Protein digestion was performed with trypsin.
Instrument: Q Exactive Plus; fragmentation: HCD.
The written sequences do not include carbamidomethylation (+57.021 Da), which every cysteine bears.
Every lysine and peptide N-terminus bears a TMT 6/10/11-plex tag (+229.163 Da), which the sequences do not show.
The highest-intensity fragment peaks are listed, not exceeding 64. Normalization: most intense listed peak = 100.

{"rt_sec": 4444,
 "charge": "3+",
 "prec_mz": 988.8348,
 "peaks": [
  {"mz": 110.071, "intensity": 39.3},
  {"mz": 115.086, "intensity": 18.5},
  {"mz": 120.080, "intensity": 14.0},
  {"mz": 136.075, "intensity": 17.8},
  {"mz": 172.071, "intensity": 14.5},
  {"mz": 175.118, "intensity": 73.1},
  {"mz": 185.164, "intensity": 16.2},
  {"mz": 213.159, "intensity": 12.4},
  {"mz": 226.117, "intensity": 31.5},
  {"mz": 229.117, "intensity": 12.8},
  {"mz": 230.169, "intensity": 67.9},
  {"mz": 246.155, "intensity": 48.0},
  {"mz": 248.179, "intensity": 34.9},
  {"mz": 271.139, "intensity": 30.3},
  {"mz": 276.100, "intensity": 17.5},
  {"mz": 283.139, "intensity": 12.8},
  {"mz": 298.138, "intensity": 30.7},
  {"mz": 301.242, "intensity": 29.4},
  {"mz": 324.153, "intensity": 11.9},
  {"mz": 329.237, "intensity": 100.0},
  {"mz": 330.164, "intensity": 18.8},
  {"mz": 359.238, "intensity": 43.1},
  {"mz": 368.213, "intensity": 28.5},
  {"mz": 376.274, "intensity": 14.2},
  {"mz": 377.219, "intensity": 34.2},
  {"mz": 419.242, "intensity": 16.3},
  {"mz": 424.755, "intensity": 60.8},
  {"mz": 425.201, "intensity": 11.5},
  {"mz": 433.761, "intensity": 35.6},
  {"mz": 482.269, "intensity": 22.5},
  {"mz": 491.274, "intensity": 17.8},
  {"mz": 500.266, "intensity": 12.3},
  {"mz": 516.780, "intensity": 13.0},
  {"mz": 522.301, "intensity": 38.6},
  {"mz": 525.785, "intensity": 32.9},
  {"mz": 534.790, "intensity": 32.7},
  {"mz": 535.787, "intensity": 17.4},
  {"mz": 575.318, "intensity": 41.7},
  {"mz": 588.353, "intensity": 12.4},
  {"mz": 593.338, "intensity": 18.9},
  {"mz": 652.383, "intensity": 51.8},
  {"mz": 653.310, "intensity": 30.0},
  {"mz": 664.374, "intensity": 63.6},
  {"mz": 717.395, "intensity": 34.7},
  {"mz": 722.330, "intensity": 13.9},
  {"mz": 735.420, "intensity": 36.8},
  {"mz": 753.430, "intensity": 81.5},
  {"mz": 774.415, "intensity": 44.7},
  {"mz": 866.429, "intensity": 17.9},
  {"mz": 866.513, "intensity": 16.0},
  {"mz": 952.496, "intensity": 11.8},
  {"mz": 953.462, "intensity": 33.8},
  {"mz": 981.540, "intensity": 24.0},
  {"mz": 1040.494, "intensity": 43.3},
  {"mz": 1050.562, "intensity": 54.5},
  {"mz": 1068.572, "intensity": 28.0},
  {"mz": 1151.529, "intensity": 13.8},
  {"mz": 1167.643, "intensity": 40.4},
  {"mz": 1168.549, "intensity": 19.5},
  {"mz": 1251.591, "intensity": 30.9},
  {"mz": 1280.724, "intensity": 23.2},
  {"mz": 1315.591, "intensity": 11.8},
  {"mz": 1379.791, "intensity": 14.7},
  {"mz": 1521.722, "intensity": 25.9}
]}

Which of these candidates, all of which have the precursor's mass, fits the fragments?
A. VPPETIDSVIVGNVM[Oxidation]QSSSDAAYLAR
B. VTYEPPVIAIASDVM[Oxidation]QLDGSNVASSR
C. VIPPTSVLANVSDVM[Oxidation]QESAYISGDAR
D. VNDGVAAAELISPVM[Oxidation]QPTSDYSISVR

A: VPPETIDSVIVGNVM[Oxidation]QSSSDAAYLAR. Totals of matched b and y ions: 20 for A, 3 for B, 3 for C and 2 for D.

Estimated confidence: 0.90
Interpreted peaks:
imm(Y)	136.075
internal GN	172.071
y1	175.118
internal VI-CO	185.164
internal VI	213.159
internal ID	229.117
cleaved tag	230.169
y2	246.155
internal VGN	271.139
internal M[Oxidation]Q	276.100
a1	301.242
internal PPE	324.153
b1	329.237
internal TID	330.164
y3	359.238
internal PPET	425.201
y4	522.301
y5	593.338
b4	652.383
internal PPETID	653.310
y6	664.374
b5-H2O	735.420
b5	753.430
y8	866.429
b6	866.513
y9	953.462
b7	981.540
y10	1040.494
b8-H2O	1050.562
b8	1068.572
y11-NH3	1151.529
b9	1167.643
y11	1168.549
y12-CH4SO	1251.591
b10	1280.724
y12	1315.591
b11	1379.791
y15-CH4SO	1521.722